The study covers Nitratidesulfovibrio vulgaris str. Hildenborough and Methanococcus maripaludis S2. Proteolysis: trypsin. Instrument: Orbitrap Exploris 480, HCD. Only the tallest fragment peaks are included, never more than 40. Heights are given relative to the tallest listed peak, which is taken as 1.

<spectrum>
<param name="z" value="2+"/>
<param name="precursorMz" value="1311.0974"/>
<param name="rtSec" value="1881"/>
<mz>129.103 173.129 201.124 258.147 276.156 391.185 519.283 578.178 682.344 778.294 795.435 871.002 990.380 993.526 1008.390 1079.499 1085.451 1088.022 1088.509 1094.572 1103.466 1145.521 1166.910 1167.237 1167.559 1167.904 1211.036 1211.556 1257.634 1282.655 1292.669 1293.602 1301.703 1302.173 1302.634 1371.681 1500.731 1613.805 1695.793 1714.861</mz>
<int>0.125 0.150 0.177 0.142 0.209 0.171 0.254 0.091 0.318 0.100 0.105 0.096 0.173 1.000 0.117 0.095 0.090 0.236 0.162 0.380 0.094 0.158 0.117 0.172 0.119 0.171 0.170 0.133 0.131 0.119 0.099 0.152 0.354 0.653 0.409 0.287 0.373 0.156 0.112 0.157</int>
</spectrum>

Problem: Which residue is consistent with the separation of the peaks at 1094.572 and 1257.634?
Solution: The gap is 163.062, which matches tyrosine (Y), residue mass 163.063.

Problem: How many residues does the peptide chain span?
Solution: Its length is 22 residues.

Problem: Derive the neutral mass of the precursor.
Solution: Applying (m/z − 1.00728) × 2 yields 2620.180 Da.

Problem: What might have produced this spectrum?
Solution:
  SIMDSEDETIENYTPTLYKDEK: 0.99

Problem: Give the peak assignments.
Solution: 993.526 -> y8; 1094.572 -> y9; 1500.731 -> y12; 682.344 -> y5; 1371.681 -> y11; 519.283 -> y4; 1088.022 -> y18 2+; 276.156 -> y2; 201.124 -> b2; 990.380 -> b9-H2O; 391.185 -> y3; 1211.036 -> y20 2+; 1145.521 -> y19 2+; 1714.861 -> y14; 1613.805 -> y13; 173.129 -> a2; 258.147 -> y2-H2O; 1257.634 -> y10; 129.103 -> y1-H2O; 1008.390 -> b9; 795.435 -> y6; 778.294 -> b7; 1079.499 -> y18-NH3 2+; 1103.466 -> b10-H2O

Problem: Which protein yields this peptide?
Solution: Intermediate filament protein:ATP/GTP-binding site motif A (P-loop):AAA ATPase (MMP0676, Q6LZF3, Methanococcus maripaludis), residues 139 to 160.